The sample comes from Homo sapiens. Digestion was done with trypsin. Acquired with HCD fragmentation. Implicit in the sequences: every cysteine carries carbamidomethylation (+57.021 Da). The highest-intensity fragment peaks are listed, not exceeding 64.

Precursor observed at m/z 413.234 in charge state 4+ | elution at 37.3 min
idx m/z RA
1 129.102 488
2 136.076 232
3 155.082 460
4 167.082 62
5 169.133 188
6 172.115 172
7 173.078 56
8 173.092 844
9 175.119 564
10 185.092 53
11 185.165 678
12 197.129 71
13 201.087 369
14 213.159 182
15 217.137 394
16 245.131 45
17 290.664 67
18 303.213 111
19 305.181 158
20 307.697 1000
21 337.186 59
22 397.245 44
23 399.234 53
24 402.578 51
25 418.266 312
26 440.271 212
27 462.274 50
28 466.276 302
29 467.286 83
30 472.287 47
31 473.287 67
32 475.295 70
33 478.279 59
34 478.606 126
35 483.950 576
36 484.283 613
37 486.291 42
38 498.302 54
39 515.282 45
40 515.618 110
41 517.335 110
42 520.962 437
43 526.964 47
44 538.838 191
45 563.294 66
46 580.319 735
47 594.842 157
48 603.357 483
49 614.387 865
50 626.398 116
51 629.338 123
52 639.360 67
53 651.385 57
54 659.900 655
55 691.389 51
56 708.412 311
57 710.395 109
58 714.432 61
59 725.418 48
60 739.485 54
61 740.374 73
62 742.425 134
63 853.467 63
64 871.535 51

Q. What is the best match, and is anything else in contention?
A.
* AEMLERVIKNYKR [secure]

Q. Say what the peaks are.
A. 175.119 (y1) | 303.213 (y2) | 466.276 (y3) | 580.319 (y4) | 290.664 (y4++) | 708.412 (y5) | 538.838 (y8++) | 603.357 (y9++) | 402.578 (y9+++) | 659.900 (y10++) | 440.271 (y10+++) | 725.418 (y11++) | 483.950 (y11+++) | 526.964 (y12+++) | 201.087 (b2) | 563.294 (y4-NH3) | 691.389 (y5-NH3) | 594.842 (y9-NH3++) | 651.385 (y10-NH3++) | 173.092 (a2) | 185.165 (internal VI-CO) | 213.159 (internal VI) | 217.137 (internal ML-CO) | 245.131 (internal ML) | 399.234 (internal LER) | 498.302 (internal LERV) | 136.076 (Imm-Y) | 484.283 (y11+++ isotope)

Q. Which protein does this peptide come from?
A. Melanoma-associated antigen 4 (MAGEA4, P43358), residues 134 to 146.

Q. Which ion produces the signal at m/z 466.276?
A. mz=466.276; ion=y3; description=the last 3 residues (YKR), charge 1+

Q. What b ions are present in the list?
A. b2.